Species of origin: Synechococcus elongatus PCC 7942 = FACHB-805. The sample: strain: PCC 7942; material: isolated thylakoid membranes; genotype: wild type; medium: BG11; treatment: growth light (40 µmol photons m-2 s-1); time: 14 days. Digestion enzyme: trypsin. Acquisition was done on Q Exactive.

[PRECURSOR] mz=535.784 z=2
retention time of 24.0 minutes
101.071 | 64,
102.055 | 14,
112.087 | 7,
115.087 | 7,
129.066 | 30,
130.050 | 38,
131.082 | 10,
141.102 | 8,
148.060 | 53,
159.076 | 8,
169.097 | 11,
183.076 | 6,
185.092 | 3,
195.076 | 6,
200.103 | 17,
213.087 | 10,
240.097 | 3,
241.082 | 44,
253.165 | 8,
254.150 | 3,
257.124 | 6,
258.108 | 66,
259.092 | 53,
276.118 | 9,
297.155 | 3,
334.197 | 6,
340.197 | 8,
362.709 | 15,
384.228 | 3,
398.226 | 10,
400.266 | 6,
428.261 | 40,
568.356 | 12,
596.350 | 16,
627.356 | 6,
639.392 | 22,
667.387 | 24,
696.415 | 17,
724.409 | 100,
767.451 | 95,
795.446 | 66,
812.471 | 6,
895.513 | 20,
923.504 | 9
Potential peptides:
1) ASLRPAAGAQE	99%
Mods: none | Formula: C44H75N15O16 | Calculated monoisotopic mass: 1069.5516 Da | Protein match: Phycobiliprotein ApcE (apcE, P28035)
Interpreted peaks: 101.071 is imm. Q, 102.055 is imm. E, 112.087 is imm. R-NH3, 129.066 is int(AG), 130.050 is y1-H2O+, 131.082 is a2+, 141.102 is int(PA-CO), 148.060 is y1+, 159.076 is b2+, 169.097 is int(PA), 200.103 is int(AQ), 254.150 is b3-H2O+, 257.124 is int(GAQ), 258.108 is y2-H2O+, 259.092 is y2-NH3+, 276.118 is y2+, 297.155 is int(PAAG), 334.197 is b7++, 362.709 is b8++, 398.226 is b9++, 400.266 is a4+, 428.261 is b4+, 568.356 is a6+, 596.350 is b6+, 639.392 is a7+, 667.387 is b7+, 696.415 is a8+, 724.409 is b8+, 767.451 is a9+, 795.446 is b9+, 895.513 is a10+, 923.504 is b10+